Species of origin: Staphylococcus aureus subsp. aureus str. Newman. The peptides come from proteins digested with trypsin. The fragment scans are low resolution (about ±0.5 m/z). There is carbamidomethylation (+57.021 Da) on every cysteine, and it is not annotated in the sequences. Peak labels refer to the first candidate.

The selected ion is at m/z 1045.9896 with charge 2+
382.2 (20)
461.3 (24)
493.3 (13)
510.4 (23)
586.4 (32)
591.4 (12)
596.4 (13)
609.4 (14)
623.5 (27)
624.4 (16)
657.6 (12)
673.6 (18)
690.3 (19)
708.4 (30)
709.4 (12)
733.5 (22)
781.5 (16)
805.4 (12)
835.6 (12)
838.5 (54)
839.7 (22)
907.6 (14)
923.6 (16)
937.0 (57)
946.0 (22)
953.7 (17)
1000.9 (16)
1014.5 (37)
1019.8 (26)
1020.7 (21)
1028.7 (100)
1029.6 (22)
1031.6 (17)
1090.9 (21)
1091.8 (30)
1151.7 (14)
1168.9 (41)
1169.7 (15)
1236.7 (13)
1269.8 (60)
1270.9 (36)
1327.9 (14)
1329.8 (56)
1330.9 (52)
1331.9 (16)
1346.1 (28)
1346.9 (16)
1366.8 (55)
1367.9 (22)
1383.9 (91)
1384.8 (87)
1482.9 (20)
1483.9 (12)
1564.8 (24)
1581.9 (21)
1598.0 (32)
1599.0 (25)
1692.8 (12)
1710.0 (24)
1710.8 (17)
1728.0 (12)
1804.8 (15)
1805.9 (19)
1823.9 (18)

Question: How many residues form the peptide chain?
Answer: The peptide has 19 residues.

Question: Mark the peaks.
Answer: 382.2 y3 +INK(+8.01), 510.4 y4 +Q, 623.5 y5 +L, 781.5 y7 +SA, 838.5 y8 +G, 953.7 y9 +D, 1168.9 y11 +NT, 1269.8 y12 +T, 1383.9 y13 +N, 1482.9 y14 +V, 1598.0 y15 +D, 609.4 b5, 708.4 b6 +V, 923.6 b8 +NT, 1581.9 b15, 493.3 y4-NH3, 1151.7 y11-NH3, 591.4 b5-H2O, 690.3 b6-H2O, 805.4 b7-NH3, 1236.7 b11-NH3, 1564.8 b15-NH3, 1692.8 b16-NH3, 1804.8 b17-H2O, 1805.9 b17-NH3, 1710.0 b16 or y16-NH3, 709.4 b6 isotope, 1169.7 y11 isotope, 1270.9 y12 isotope, 1384.8 y13 isotope, 1483.9 y14 isotope, 1599.0 y15 isotope

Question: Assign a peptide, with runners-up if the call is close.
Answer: NSYEDVNTNTDGSALQINK(+8.01) (99%)

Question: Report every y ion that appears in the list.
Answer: y3, y4, y5, y7, y8, y9, y11, y12, y13, y14 and y15.

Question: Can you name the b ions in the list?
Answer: b5, b6, b8 and b15.